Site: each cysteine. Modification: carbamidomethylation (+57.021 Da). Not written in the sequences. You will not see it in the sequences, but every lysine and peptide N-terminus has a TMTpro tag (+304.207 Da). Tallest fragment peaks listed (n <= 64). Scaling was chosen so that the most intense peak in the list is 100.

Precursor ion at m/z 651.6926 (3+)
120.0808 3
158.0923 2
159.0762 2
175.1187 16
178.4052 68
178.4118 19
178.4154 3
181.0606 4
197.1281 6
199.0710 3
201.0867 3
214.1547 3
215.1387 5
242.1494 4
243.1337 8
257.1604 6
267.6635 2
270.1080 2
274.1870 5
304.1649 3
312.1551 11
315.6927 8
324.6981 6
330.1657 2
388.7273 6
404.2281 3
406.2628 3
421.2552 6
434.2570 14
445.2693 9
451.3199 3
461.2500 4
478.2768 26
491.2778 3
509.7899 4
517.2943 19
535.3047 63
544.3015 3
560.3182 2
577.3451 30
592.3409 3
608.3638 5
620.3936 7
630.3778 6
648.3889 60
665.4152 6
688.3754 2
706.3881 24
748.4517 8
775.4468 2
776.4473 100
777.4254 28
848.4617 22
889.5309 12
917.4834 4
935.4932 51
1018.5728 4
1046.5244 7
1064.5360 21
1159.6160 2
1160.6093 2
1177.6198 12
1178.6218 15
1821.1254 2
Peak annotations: 175.1187 y1 +R | 274.1870 y2 +V | 421.2552 y3 +F | 478.2768 y4 +G | 577.3451 y5 +V | 706.3881 y6 +E | 777.4254 y7 +A | 848.4617 y8 +A | 935.4932 y9 +S | 1064.5360 y10 +E | 1177.6198 y11 +L | 434.2570 b1 +E | 535.3047 b2 +T | 648.3889 b3 +L | 776.4473 b4 +Q | 889.5309 b5 +L | 1018.5728 b6 +E | 158.0923 y1-NH3 | 257.1604 y2-NH3 | 404.2281 y3-NH3 | 461.2500 y4-NH3 | 560.3182 y5-NH3 | 688.3754 y6-H2O | 917.4834 y9-H2O | 1046.5244 y10-H2O | 517.2943 b2-H2O | 630.3778 b3-H2O | 1159.6160 b8-NH3 | 406.2628 a1 | 620.3936 a3 | 748.4517 a4 | 159.0762 internal SA | 197.1281 internal TL-H2O | 201.0867 internal AE | 214.1547 internal LQ-CO | 215.1387 internal TL | 242.1494 internal LQ | 243.1337 internal LE | 304.1649 internal VGF | 312.1551 internal LES-H2O | 330.1657 internal LES | 120.0808 F immonium | 1160.6093 b8-NH3 iso1 | 1178.6218 y11 iso1
First choice: ETLQLESAAEVGFVR
ID confidence: high
Other candidates: -
Calculated mass: 1952.0539 Da | Precursor error: +1.0 ppm | Matched intensity: 80% | Cleavages seen: 14 of 14 | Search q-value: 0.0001 | Source protein: DNA mismatch repair protein Msh2 (MSH2, P43246) | Position in protein: 7-21 | Measured neutral mass: 1952.056 Da | Stretches of unproven order: none

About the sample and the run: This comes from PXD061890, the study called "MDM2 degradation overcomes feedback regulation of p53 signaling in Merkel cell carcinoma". Sample source (organism): Homo sapiens. For digestion, trypsin was used. Instrument: Orbitrap Fusion Lumos; fragmentation: HCD.